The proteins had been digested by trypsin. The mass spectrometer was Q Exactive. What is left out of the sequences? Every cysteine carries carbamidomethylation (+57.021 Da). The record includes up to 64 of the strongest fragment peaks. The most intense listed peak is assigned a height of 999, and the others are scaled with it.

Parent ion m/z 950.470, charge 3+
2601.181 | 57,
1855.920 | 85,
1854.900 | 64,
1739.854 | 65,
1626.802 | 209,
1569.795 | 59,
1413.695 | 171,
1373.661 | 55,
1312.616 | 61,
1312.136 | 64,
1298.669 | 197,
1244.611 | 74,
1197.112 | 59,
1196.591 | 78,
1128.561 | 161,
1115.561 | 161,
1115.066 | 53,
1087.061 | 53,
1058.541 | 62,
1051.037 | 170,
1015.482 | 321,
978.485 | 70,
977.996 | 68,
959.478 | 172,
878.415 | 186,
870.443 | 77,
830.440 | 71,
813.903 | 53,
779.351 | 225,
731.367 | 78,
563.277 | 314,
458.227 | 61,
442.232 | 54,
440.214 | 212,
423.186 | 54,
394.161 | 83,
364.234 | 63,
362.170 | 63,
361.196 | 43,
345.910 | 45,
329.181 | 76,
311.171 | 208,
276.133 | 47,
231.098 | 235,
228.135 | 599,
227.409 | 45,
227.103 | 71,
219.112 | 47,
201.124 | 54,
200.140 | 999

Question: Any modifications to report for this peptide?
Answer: Nope.

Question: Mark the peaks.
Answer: a2+ = 200.140; b2+ = 228.135; y8+ = 1015.482; y4+ = 563.277; int(TE) = 231.098; y6+ = 779.351; b4-H2O+ = 440.214; y15+ = 1626.802; b3-H2O+ = 311.171; y11+ = 1298.669; y7+ = 878.415; y12+ = 1413.695; y19++ = 1051.037; y9+ = 1128.561; int(TEY) = 394.161; y22++ = 1196.591; y16++ = 870.443; b3+ = 329.181; b19-NH3++ = 977.996; y17+ = 1854.900; int(FVD) = 362.170; int(LLH) = 364.234; b4+ = 458.227; y14+ = 1569.795; int(VT) = 201.124; y21++ = 1115.066; y15++ = 813.903; int(GAF) = 276.133; int(AF) = 219.112; y2+ = 361.196

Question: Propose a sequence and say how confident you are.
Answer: NITEYGAFVDLGGVDGLLHVTDMAWR, 99%